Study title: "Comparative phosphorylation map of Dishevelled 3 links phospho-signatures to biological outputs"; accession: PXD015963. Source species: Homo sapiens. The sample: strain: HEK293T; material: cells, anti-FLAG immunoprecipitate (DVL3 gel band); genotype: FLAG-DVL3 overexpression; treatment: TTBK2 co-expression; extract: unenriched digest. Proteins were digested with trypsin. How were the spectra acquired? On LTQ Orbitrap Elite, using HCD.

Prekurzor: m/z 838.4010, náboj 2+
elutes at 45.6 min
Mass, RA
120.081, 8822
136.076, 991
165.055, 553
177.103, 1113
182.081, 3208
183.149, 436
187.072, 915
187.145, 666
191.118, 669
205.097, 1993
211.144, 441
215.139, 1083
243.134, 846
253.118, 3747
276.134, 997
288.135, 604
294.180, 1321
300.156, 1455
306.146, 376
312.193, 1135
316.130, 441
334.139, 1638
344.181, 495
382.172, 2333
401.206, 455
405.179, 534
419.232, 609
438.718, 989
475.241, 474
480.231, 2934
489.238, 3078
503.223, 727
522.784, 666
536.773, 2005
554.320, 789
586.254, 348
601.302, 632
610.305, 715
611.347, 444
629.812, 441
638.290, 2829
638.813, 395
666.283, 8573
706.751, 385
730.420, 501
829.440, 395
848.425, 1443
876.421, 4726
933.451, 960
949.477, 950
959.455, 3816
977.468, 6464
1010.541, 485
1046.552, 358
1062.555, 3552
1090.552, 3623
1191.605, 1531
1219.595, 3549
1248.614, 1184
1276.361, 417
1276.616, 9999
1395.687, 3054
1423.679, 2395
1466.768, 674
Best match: DRSSGYPLTIEGFAY
Estimated confidence: 99%
Alternatives: none found
Precursor mass error: -0.9 ppm
Explained intensity: 93%
Bond coverage: 10 of 14
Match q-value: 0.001
Taxon: Homo sapiens
Interpreted peaks:
- imm(F), 120.081
- imm(Y), 136.076
- int GF-CO, 177.103
- y1, 182.081
- int PL-CO, 183.149
- int EG, 187.072
- int LT-CO, 187.145
- int GF, 205.097
- int PL, 211.144
- int LT, 215.139
- int IE, 243.134
- y2, 253.118
- int GFA, 276.134
- int PLT-H2O, 294.180
- int IEG, 300.156
- int PLT, 312.193
- int EGF-H2O, 316.130
- int EGF, 334.139
- int TIE, 344.181
- b7^2, 382.172
- int TIEG, 401.206
- int SGYP, 405.179
- b8^2, 438.718
- b9-H2O^2, 480.231
- b9^2, 489.238
- b5, 503.223
- b10-H2O^2, 536.773
- int PLTIE, 554.320
- y5, 586.254
- b11-H2O^2, 601.302
- b11^2, 610.305
- b12-H2O^2, 629.812
- a6, 638.290
- b12^2, 638.813
- b6, 666.283
- a8, 848.425
- b8, 876.421
- a9, 949.477
- b9-H2O, 959.455
- b9, 977.468
- a10, 1062.555
- b10, 1090.552
- a11, 1191.605
- b11, 1219.595
- a12, 1248.614
- b12, 1276.616
- a13, 1395.687
- b13, 1423.679